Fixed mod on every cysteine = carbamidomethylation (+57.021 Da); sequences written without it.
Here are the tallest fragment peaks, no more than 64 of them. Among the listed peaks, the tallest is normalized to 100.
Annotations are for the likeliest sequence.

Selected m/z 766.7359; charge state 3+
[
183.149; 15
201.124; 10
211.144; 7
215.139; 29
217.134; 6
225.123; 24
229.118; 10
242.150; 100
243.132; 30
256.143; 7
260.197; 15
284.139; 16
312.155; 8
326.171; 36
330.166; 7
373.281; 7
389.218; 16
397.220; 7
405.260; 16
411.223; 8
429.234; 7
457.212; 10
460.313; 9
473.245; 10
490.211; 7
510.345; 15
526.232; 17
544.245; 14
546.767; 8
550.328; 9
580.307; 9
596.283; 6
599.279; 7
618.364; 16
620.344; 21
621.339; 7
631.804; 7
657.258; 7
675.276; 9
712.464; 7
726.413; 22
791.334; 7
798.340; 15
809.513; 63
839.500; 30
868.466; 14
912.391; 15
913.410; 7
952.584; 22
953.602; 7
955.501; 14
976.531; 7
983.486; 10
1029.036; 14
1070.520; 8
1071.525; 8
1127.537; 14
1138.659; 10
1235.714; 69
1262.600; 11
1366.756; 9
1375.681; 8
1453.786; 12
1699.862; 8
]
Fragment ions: 260.197 [y2 +LK]; 373.281 [y3 +I]; 510.345 [y4 +H]; 726.413 [y6 +TD]; 839.500 [y7 +L]; 952.584 [y8 +I]; 1138.659 [y9 +W]; 1235.714 [y10 +P]; 618.364 [y10²⁺]; 1366.756 [y11 +M]; 1453.786 [y12 +S]; 1699.862 [y14 +DM]; 955.501 [y16²⁺ +PI]; 1029.036 [y17²⁺ +F]; 242.150 [b2 +IQ]; 389.218 [b3 +F]; 225.123 [b2-NH3]; 183.149 [internal-PI-CO]; 201.124 [internal-ID-CO]; 211.144 [internal-PI]; 215.139 [internal-LT]; 229.118 [internal-ID]; 256.143 [internal-PW-CO]; 284.139 [internal-PW]; 312.155 [internal-LTD-H2O]; 326.171 [internal-PID]; 330.166 [internal-LTD]; 397.220 [internal-PWI]; 457.212 [internal-PIDM]; 544.245 [internal-PIDMS]
Likeliest peptide: IQFPIDMSMPWILTDHILK, probability 99%
Mods: none | Calculated mass: 2297.1952 Da | Error: -4.1 ppm | Intensity explained: 59% | Cleavages seen: 13 of 18 | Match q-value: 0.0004 | Protein: Cytoplasmic FMR1-interacting protein (PSYICH_LOCUS4424, A0A9P0G818) | Residues whose order the peaks leave open: I1-Q2, P4-I5, D6-M7, T14-D15, L18-K19

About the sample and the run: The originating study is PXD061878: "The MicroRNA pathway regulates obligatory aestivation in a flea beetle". In terms of species, the sample is from Psylliodes chrysocephalus. Sample details: material: whole body, adult females (pool of 4). The digestion used trypsin. Fragment spectra were generated by HCD and measured on Q Exactive.